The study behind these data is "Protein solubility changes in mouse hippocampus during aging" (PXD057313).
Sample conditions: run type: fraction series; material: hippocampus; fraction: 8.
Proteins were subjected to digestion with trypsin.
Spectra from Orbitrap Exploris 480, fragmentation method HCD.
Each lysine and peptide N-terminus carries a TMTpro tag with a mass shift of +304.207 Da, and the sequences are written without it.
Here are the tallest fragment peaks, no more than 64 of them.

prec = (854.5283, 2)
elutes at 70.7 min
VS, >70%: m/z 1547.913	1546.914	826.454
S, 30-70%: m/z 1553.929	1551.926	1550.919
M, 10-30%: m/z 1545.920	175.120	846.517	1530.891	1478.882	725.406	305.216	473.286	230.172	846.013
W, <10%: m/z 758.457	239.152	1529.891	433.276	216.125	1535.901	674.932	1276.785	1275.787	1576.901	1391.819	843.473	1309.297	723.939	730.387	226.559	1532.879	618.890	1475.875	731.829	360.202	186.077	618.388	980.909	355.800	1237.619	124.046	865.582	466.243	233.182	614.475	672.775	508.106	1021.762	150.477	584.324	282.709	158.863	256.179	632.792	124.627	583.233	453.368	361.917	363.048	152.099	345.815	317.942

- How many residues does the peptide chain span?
  Residue count: 9.

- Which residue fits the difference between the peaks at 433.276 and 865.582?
  gap=432.306; residue=lysine (K) with a TMTpro tag; residue mass=432.302

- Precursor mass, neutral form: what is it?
  Evaluating 2 × (m/z − 1.00728) gives 1707.042 Da.

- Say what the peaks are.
  - 175.120: y1
- 360.202: y3
- 473.286: y4
- 730.387: y6
- 843.473: y7
- 1275.787: y8
- 433.276: b1
- 865.582: b2
- 618.388: b5++
- 674.932: b6++
- 584.324: y5-H2O
- 826.454: y7-NH3
- 846.013: prec-NH3++
- 305.216: cleaved tag
- 618.890: b5++ 13C
- 846.517: prec-NH3++ 13C
- 1276.785: y8 13C

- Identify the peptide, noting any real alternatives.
  QKLQELQGR 0.98

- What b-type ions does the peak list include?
  b1, b2, b5 and b6.

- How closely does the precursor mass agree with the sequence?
  The calculated value is m/z 854.5217, and the resulting error is +7.7 ppm.

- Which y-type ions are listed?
  y1, y3, y4, y6, y7 and y8.